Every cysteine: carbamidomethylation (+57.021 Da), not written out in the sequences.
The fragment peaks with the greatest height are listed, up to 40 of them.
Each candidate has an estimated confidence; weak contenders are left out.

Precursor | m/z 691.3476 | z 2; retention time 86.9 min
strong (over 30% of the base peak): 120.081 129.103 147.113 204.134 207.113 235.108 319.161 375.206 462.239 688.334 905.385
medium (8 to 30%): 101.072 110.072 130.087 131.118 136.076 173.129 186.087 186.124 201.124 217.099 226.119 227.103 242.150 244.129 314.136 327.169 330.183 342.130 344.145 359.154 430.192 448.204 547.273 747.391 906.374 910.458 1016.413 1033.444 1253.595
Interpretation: KDDLYSIVEDGK [99%]
Chemical formula: C60H96N14O23
Theoretical neutral mass: 1380.6773 Da
Share of listed intensity explained: 47%
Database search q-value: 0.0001
Source protein: Domain of unknown function WSN domain-containing protein (CELE_M70.3, Q965J8)
Precursor neutral mass: 1380.681 Da
Order taken from the database: S6-I7
Ions assigned:
- 129.103: y(1)-H2O
- 130.087: y(1)-NH3
- 136.076: imm(Y)
- 147.113: y(1)
- 186.124: y(2)-H2O
- 204.134: y(2)
- 226.119: b(2)-H2O
- 227.103: b(2)-NH3
- 244.129: b(2)
- 319.161: y(3)
- 342.130: b(3)-NH3
- 344.145: int. DDL
- 359.154: b(3)
- 430.192: y(4)-H2O
- 448.204: y(4)
- 547.273: y(5)
- 747.391: y(7)
- 910.458: y(8)
- 1253.595: y(11)
Another precursor seems to contribute: FSLQGCPESPMK (2+, m/z 690.82): b(2) 235.108, y(3) 375.206, y(4) 462.239, y(6) 688.334, y(8) 905.385, y(9) 1033.444

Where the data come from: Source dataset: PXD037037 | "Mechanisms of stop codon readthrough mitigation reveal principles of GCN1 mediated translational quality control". The study's record names Caenorhabditis elegans and Homo sapiens. Proteolytic enzyme: trypsin. The spectra come from Q Exactive HF, and fragmentation was by HCD.